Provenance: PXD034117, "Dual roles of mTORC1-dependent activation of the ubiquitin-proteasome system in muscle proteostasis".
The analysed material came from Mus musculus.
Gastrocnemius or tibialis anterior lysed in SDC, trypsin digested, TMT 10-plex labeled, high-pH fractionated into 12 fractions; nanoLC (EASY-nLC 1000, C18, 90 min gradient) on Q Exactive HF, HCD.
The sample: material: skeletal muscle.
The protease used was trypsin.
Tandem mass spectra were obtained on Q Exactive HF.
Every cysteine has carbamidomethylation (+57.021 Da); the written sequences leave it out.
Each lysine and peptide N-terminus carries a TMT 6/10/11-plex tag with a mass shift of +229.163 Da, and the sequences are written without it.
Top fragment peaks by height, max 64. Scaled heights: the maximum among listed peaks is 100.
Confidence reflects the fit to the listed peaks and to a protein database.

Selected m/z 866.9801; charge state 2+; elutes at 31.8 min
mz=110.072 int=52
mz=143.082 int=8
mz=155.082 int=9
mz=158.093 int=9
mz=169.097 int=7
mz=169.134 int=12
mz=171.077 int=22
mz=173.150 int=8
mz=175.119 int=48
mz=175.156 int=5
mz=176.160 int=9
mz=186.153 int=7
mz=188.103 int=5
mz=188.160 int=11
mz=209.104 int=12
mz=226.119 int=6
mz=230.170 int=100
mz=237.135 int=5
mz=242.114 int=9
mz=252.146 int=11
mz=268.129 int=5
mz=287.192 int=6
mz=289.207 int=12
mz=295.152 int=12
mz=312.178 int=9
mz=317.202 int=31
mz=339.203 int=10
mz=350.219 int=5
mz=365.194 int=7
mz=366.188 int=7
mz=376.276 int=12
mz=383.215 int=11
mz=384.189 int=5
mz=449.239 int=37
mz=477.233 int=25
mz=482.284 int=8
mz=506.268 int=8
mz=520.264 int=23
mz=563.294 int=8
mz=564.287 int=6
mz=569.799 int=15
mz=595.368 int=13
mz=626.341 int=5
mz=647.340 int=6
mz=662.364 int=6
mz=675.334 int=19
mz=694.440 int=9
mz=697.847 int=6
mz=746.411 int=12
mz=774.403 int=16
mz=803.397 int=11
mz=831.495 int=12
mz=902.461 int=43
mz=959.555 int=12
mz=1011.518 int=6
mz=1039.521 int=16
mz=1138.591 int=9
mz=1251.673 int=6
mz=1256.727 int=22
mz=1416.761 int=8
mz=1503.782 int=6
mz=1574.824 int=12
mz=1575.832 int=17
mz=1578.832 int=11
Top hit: SCPTVQHVLVAHR (confident)
Mods: only the fixed ones | Formula: C72[13C]4H126N23[15N]O20S | Mass error: +2.9 ppm | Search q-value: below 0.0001 | Protein match: Acetyl-coenzyme A synthetase 2-like, mitochondrial (Acss1, Q99NB1) | Neutral mass: 1731.946 Da | Residues the ladder does not order: P3-T4
Fragment assignments:
imm H 110.072
y1-NH3 158.093
y1 175.119
int(AH) 209.104
cleaved tag 230.170
int(HV) 237.135
a1 289.207
y2-NH3 295.152
y2 312.178
b1 317.202
int(HVL) 350.219
int(VQH) 365.194
y3-NH3 366.188
y3 383.215
a2 449.239
b2 477.233
y4 482.284
b7²⁺ 520.264
int(PTVQH) 563.294
b8²⁺ 569.799
y5 595.368
b9²⁺ 626.341
a4 647.340
int(PTVQHV) 662.364
b4 675.334
y6 694.440
a5 746.411
b5 774.403
y7 831.495
b6 902.461
y8 959.555
b7 1039.521
b8 1138.591
b9 1251.673
y11 1256.727
y12 1416.761